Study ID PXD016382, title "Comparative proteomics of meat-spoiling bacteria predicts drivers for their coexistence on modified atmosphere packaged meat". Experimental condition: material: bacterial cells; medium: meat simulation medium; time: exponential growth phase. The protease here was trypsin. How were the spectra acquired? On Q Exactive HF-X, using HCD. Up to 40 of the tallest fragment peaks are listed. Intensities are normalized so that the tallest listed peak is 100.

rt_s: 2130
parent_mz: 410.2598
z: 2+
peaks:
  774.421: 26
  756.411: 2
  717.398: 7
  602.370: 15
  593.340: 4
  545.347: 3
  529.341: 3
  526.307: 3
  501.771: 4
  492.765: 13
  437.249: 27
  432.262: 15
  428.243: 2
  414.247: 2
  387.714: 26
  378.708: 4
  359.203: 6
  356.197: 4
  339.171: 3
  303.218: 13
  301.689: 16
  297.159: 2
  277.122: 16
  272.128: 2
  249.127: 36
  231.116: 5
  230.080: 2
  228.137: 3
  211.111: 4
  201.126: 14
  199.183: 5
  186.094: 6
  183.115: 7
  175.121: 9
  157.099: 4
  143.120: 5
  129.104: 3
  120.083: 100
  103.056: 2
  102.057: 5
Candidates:
1. IIVTVM[Oxidation]K (prob. 60%)
Measured neutral mass: 818.505 Da
Assignments: y5 (593.34), y2-NH3 (277.12), a2 (199.18)